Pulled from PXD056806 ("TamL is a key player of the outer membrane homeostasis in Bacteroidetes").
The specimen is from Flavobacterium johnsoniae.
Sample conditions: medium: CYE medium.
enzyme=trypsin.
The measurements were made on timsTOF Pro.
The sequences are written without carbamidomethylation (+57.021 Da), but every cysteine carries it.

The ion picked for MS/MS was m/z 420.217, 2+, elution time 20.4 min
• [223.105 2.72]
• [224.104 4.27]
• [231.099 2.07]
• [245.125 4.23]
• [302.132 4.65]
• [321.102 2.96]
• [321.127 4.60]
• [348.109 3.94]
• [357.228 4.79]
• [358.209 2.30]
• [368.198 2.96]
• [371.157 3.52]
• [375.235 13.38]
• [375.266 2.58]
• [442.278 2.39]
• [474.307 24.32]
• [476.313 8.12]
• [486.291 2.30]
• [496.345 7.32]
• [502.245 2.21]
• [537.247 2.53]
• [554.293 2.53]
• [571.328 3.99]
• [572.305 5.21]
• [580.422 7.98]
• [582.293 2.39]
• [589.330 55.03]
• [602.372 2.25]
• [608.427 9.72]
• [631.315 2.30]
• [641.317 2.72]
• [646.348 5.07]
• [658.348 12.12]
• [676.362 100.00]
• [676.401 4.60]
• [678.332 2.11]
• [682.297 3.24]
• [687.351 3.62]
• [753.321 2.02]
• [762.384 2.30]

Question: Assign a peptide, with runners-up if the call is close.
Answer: YSDVLSR
Assignment confidence: 99%

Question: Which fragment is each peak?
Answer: y3 375.235 | y4 474.307 | y5 589.330 | y6 676.362 | y2-NH3 245.125 | y3-H2O 357.228 | y3-NH3 358.209 | y5-H2O 571.328 | y5-NH3 572.305 | y6-H2O 658.348 | a2 223.105 | internal SDV 302.132

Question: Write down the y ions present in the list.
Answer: y3, y4, y5 and y6.